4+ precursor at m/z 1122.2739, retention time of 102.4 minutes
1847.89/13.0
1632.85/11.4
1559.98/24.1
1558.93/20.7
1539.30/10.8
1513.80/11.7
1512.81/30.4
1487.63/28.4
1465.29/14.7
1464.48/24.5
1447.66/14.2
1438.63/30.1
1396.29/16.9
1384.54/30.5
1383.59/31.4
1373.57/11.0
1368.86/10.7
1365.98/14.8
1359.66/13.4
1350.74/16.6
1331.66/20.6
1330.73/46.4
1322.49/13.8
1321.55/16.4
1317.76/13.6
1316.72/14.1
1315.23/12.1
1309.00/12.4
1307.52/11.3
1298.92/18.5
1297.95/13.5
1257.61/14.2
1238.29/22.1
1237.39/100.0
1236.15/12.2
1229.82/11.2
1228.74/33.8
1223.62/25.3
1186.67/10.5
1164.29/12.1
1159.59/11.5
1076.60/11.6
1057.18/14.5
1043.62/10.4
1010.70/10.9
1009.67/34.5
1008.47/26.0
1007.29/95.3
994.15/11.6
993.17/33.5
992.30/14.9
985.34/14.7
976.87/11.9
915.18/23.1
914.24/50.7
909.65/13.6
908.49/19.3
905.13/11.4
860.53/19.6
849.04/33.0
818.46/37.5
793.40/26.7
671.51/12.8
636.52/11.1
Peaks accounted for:
793.40: y7
908.49: y8
1009.67: y9
1223.62: y11
1383.59: y12
1512.81: y13
1237.39: y22++
1464.48: y25++
671.51: b6
818.46: b7
1043.62: b9
1558.93: b14
914.24: b16++
1007.29: b17++
1307.52: b23++
1487.63: b26++
1316.72: a12
909.65: y8 iso1
1010.70: y9 iso1
1384.54: y12 iso1
1513.80: y13 iso1
1559.98: b14 iso1
Top hit: RDTANLFPQTSLTLHMWPDTEGTFNVEC[Carbamidomethyl]LTTDHYTGGMK via the M+1 peak, probability 0.65; or RDTANLFPQTSLTLHMWPDTEGTFN[Deamidated]VEC[Carbamidomethyl]LTTDHYTGGMK, probability 0.10; or something else, probability 0.25

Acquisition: Sample: Homo sapiens. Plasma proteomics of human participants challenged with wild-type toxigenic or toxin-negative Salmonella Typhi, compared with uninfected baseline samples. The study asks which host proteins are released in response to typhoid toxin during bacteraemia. Recorded for this sample: material: blood plasma, immunodepleted of 14 abundant proteins. Protein digestion was performed with trypsin. Fragment spectra were generated by CID and measured on LTQ Orbitrap Elite. Low-resolution MS/MS; allow 0.5 m/z on fragment masses.